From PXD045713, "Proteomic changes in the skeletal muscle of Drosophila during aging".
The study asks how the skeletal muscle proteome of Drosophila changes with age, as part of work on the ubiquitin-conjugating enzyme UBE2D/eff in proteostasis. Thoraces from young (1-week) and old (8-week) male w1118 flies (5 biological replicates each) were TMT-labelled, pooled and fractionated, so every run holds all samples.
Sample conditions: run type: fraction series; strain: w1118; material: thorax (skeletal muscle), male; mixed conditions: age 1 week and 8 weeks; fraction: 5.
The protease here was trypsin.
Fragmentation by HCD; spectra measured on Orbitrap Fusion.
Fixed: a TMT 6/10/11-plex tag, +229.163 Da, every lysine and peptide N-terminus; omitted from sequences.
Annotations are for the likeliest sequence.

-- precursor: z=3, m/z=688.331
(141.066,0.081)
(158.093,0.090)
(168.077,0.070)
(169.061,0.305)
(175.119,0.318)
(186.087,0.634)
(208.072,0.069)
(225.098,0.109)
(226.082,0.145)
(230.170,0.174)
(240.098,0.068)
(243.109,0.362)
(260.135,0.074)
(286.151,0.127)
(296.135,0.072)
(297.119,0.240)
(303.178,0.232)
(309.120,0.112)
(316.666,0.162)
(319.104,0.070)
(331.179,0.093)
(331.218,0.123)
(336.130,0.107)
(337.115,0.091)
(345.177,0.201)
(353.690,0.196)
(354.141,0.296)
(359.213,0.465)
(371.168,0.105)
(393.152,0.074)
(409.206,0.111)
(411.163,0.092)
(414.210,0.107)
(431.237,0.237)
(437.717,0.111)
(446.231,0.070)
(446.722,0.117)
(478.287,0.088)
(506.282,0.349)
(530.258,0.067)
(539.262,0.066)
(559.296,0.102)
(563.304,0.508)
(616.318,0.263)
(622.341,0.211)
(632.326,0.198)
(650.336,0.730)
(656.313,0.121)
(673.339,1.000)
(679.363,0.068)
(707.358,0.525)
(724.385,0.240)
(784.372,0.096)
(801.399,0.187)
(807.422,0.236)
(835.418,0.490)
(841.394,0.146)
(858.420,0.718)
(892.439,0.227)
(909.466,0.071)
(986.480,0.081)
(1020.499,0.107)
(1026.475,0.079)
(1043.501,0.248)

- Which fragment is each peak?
  y1 +R 175.119, y2 +Q 303.178, y3 +Q 431.237, y4 +Q 559.296, y5 +G 616.318, y6 +G 673.339, y7 +Q 801.399, y8 +G 858.420, y9 +Q 986.480, y10 +G 1043.501, b1 +E 359.213, b2 +F 506.282, b3 +G 563.304, b4 +S 650.336, b5 +G 707.358, b6 +Q 835.418, b7 +G 892.439, b8 +Q 1020.499, y1-NH3 158.093, y2-NH3 286.151, y3-NH3 414.210, y6-NH3 656.313, y7-NH3 784.372, y8-NH3 841.394, y10-NH3 1026.475, b4-H2O 632.326, a1 331.218, a2 478.287, a4 622.341, a5 679.363, a6 807.422, int GQ 186.087, int GQG 243.109, int GQGQ 371.168, cleaved tag 230.170

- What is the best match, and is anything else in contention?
  EFGSGQGQGQGQGGQQQR (prob. 0.99)

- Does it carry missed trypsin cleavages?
  No.

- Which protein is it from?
  LD07162p (vig, Q9V426), residues 136 to 153.

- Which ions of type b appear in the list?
  b1, b2, b3, b4, b5, b6, b7 and b8.